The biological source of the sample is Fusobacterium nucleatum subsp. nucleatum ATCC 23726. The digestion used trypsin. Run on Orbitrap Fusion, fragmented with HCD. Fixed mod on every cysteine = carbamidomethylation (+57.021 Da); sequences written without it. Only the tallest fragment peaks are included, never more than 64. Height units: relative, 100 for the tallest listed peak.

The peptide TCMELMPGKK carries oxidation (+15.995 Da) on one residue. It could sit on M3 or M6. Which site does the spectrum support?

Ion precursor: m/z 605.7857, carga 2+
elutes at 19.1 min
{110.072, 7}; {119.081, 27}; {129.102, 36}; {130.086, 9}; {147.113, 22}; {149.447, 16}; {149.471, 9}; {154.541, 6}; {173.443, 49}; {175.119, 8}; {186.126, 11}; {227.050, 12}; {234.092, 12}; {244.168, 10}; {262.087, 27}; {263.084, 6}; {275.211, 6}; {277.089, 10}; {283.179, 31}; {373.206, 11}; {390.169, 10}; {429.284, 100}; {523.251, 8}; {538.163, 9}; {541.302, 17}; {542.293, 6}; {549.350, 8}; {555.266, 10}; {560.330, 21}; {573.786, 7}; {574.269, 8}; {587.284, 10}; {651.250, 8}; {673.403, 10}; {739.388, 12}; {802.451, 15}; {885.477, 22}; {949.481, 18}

The ions y5 at 560.330, y6 at 673.403 and y7 at 802.451 fit M3 and not M6. The site is M3: TCM[+15.9949]ELMPGKK.

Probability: 0.99
Peak annotations:
ion	m/z
y1-H2O	129.102
y1-NH3	130.086
y1	147.113
GK internal	186.126
a2	234.092
b2	262.087
y2	275.211
M[+15.9949]E internal	277.089
PGK internal	283.179
M[+15.9949]EL internal	390.169
y4	429.284
b4	538.163
y9++	555.266
y5	560.330
precursor-CH4SO++	573.786
b5	651.250
y6	673.403
y7	802.451
y8	949.481